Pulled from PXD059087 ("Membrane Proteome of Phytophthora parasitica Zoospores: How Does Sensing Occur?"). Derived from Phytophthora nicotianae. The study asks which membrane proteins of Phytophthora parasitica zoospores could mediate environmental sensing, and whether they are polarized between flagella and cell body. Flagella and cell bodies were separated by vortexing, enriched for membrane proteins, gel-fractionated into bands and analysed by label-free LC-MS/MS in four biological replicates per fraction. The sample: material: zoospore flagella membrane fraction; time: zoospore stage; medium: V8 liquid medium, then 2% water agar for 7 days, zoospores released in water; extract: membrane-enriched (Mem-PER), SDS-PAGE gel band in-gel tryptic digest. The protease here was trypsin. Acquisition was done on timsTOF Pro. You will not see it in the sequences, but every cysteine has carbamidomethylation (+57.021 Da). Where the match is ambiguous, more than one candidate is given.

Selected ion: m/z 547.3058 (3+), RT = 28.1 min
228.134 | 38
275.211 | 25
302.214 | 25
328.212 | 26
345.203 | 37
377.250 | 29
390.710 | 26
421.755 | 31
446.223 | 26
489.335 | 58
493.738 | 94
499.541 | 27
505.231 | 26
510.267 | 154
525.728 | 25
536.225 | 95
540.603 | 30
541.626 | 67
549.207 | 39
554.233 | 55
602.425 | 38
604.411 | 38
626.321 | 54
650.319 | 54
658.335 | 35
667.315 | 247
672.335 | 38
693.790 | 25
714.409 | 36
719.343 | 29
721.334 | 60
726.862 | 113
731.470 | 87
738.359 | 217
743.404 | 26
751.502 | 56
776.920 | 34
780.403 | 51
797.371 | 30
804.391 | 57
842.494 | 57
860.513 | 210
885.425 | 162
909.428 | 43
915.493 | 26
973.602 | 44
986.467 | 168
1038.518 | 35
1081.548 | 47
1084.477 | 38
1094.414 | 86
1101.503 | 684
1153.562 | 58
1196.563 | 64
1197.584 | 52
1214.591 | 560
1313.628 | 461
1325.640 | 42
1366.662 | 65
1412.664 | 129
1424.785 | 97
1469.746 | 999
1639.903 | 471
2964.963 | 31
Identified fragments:
275.211  y2
489.335  y4
602.425  y5
731.470  y6
860.513  y7
973.602  y8
1424.785  y12
554.233  b5
667.315  b6
780.403  b7
390.710  b7++
909.428  b8
842.494  y7-H2O
421.755  y7-H2O++
536.225  b5-H2O
446.223  b8-H2O++
541.626  precursor-NH3+++
1639.903  precursor
Potential peptides:
1) TNHSNILEEILTKK: 99%
Modified residues: none
Share of listed intensity explained: 25%
Protein: ATP synthase subunit alpha (atp1, A0A222AK68)
Residues: 472-485
Taxon: Phytophthora nicotianae